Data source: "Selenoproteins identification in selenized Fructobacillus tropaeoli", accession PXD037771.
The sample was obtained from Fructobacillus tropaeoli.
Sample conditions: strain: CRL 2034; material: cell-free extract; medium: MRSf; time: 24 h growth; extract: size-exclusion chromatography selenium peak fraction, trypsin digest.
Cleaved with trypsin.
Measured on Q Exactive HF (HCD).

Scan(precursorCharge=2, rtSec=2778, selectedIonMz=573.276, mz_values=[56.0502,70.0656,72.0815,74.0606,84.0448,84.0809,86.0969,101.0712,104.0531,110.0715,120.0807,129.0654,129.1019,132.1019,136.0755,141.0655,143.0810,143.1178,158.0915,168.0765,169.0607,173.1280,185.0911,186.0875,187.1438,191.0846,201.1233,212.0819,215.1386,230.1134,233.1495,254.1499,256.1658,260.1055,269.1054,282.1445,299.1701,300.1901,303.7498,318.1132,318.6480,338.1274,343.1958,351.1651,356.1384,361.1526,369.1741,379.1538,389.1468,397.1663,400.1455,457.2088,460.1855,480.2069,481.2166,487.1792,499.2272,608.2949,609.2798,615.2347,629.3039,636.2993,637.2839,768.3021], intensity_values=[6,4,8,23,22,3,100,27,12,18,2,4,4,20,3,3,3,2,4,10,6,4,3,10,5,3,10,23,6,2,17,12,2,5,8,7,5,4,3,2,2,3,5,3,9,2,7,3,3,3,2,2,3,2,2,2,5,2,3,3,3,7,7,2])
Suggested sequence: QGISMHMQTL
ID confidence: secure
PTMs: none; Molecular formula: C47H80N14O15S2; Cleavages seen: 5 of 9; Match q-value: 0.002; Cleavage: one end was not made by the enzyme; Order not shown by the fragments: Q1-G2, S4-M5, H6-Q8
Peak annotations: 74.06 immonium T; 84.04 immonium Q-17; 86.10 immonium L/I; 101.07 a1; 104.05 immonium M; 110.07 immonium H; 132.10 y1; 158.09 a2; 168.08 b2-18; 169.06 b2-17; 173.13 int IS-28; 186.09 b2; 201.12 int IS; 215.14 y2-18; 230.11 int QT; 233.15 y2; 260.11 int MQ; 269.11 int MH; 282.14 b3-17; 299.17 b3; 318.65 b6-18^2+; 338.13 int SMH-18; 343.20 y3-18; 356.14 int SMH; 361.15 int MQT; 369.17 b4-17; 397.17 int HMQ; 400.15 int MHM; 457.21 b8^2+; 487.18 int SMHM; 499.23 b5-18; 629.30 y5; 636.30 b6-18; 637.28 b6-17